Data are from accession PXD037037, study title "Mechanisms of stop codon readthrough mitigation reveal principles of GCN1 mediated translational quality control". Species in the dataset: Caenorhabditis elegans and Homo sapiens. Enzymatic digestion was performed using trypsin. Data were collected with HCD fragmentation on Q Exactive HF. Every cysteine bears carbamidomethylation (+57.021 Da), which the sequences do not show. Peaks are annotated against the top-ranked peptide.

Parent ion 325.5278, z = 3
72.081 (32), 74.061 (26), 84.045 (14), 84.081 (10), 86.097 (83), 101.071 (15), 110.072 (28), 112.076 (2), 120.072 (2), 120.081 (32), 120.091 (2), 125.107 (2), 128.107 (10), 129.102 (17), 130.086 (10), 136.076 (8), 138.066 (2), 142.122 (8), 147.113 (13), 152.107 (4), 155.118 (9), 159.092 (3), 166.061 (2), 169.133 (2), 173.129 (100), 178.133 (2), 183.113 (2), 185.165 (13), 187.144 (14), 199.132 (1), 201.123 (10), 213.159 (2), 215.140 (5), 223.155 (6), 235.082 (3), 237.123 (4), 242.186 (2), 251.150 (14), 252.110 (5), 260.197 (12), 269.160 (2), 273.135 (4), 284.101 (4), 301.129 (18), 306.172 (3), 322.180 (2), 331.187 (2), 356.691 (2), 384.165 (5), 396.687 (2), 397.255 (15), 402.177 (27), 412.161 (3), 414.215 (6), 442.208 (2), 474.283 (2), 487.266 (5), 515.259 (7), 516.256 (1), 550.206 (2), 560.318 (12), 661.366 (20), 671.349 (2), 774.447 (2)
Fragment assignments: y(1) +K 147.113 | y(1)^2 74.061 | y(2) +L 260.197 | y(3) +H 397.255 | y(3)^2 199.132 | y(4) +Y 560.318 | y(5) +T 661.366 | y(5)^2 331.187 | y(6) +L 774.447 | b(2) +TV 201.123 | y(1)-H2O 129.102 | y(1)-NH3 130.086 | y(2)-H2O 242.186 | y(5)-H2O^2 322.180 | b(2)-H2O 183.113 | a(2) 173.129 | internal VL-CO 185.165 | internal LT-CO 187.144 | internal VL 213.159 | internal LT 215.140 | internal HL-CO 223.155 | internal HL 251.150 | internal YH-CO 273.135 | internal YH 301.129 | internal TYH-H2O 384.165 | internal TYH 402.177 | internal YHL 414.215 | internal LTYH 515.259 | imm(V) 72.081 | imm(K-NH3) 84.081 | imm(L/I) 86.097 | imm(H) 110.072 | imm(Y) 136.076
Sequence: TVLTYHLK, probability 0.99
PTMs: none; Calculated monoisotopic mass: 973.5597 Da; Error: +1.9 ppm; Backbone bonds with an ion: 6 of 7; Observed mass: 973.562 Da; Residues the ladder does not order: T1-V2